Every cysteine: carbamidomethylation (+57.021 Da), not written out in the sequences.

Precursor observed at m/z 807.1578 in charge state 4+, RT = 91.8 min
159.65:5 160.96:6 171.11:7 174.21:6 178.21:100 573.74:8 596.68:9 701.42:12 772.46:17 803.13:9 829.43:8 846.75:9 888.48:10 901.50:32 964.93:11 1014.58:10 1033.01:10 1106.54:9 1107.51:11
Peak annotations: b2 at 171.11; y6 at 701.42; y7 at 772.46; y8 at 901.50; y9 at 1014.58; b17 2+ at 1033.01; b18 2+ at 1106.54
Proposed sequence: VALEQQLAEEK(gg)HTPESCFIEAAIQELK
Assignment confidence: 0.60
Precursor neutral mass: 3224.602 Da

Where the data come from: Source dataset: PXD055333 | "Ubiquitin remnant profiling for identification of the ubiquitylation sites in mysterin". The sample originates from Homo sapiens. Recorded for this sample: strain: HEK293T; material: cells; genotype: mysterin RING finger mutant (H4014N) overexpression; extract: K-ε-GG ubiquitin remnant peptide enrichment. The enzyme used for digestion was trypsin. Spectra were recorded on Orbitrap Fusion Lumos using HCD fragmentation.